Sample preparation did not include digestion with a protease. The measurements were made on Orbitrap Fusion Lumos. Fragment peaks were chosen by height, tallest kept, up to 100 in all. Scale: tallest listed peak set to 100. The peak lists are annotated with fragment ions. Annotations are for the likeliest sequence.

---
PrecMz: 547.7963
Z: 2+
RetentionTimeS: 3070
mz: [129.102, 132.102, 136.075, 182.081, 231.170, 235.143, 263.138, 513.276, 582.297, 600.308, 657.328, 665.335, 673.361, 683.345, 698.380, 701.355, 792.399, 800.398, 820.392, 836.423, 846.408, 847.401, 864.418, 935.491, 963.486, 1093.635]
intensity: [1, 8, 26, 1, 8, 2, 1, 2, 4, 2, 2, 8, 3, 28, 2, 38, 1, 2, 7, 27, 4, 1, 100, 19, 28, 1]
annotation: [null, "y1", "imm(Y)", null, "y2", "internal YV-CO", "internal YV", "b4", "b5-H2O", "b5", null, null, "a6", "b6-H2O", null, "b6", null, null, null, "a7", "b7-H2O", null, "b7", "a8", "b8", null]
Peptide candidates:
* RLNESTYVL: high, 99%
Formula: C48H79N13O16
Bond coverage: 5 of 8
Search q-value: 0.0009
Protein: 3'-5' exoribonuclease HELZ2 (HELZ2, Q9BYK8)
Measured neutral mass: 1093.578 Da